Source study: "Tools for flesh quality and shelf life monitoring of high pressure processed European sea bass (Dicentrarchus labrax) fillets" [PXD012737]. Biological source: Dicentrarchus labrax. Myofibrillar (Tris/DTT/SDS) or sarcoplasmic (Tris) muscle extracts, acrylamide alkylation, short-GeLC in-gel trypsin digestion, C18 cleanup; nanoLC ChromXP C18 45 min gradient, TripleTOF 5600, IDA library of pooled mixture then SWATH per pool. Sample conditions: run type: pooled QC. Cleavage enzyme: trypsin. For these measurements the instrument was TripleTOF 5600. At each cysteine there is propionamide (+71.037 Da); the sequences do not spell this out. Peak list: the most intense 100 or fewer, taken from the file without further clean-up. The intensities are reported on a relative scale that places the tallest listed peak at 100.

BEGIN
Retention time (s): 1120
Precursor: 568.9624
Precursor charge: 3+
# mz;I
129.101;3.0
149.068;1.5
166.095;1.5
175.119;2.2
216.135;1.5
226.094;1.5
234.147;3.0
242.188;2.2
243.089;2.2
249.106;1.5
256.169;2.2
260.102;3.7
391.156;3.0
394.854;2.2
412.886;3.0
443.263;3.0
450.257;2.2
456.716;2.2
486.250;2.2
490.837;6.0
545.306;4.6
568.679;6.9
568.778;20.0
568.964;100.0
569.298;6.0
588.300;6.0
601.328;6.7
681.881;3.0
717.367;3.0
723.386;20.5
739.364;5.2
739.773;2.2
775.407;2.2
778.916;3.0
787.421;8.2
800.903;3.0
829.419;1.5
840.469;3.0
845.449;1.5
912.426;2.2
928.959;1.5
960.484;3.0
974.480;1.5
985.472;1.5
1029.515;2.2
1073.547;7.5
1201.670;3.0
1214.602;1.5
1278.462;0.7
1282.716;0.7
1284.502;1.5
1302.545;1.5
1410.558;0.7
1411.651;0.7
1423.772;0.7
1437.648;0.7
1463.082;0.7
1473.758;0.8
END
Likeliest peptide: MQMLKLDKENALDR - 50% / MQMLKLDKENAIDR - 50%
Observed mass: 1703.865 Da
What each peak is (best match): p^3+ at 568.96; y12^2+ at 723.39; y13^2+ at 787.42; y9 at 1073.55; y10^2+ at 601.33; p^3+ isotope at 569.30; y5 at 588.30; b2 at 260.10; y13-NH3^2+ at 778.92; y10 at 1201.67; y6 at 717.37; y8 at 960.48; y1 at 175.12; internal-LK at 242.19; b8-NH3^2+ at 486.25; y7 at 845.45; b10-NH3 at 1214.60